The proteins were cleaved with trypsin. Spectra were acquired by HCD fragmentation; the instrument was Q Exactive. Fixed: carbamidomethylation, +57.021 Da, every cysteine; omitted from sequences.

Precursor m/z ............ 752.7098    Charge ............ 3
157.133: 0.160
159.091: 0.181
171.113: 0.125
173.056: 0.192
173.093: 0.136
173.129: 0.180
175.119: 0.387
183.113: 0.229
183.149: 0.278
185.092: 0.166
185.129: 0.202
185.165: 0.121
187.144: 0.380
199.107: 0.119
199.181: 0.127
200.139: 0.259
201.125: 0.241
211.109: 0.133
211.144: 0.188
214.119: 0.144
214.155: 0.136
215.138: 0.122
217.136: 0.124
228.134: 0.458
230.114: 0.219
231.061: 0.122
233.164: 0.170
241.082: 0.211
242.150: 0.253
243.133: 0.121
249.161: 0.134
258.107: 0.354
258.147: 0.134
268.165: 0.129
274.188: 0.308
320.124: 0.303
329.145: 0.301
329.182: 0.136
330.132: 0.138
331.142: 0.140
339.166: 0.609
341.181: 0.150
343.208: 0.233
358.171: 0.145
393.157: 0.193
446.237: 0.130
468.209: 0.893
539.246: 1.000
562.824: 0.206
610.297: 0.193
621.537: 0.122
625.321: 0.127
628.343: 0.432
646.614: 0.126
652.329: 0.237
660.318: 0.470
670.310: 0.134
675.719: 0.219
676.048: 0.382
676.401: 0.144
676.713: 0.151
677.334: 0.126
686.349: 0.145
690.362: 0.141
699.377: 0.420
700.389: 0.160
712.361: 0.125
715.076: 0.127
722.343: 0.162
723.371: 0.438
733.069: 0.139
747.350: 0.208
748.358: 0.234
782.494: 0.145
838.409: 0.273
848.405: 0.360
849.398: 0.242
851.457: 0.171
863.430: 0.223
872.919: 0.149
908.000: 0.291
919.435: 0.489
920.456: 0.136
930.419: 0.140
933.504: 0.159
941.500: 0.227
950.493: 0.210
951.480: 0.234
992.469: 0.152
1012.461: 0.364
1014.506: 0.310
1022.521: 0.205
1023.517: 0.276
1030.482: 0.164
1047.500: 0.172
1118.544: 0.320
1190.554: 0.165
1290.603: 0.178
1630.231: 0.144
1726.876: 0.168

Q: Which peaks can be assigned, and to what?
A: 183.11 -> a2, 200.14 -> y2-H2O, 201.13 -> y2-NH3, 211.11 -> b2, 230.11 -> internal SAA, 242.15 -> internal IAG, 258.15 -> internal GIS, 329.15 -> internal QEA, 329.18 -> y3-H2O, 339.17 -> b3, 358.17 -> internal SAAQ, 468.21 -> b4, 539.25 -> b5, 652.33 -> b6, 660.32 -> y6, 723.37 -> b7, 747.35 -> y7, 848.41 -> y8, 919.44 -> y9, 1014.51 -> y21-H2O 2+, 1023.52 -> y21 2+, 1030.48 -> y10-NH3, 1047.50 -> y10, 1118.54 -> y11

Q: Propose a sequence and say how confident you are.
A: [Gln->pyro-Glu]-QVQEAIAGISSAAQATSPTDEAK
Assignment confidence: 99%

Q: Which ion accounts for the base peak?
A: m/z 539.246 = b5; the first 5 residues (QVQEA), charge 1+.

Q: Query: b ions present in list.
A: b2, b3, b4, b5, b6 and b7.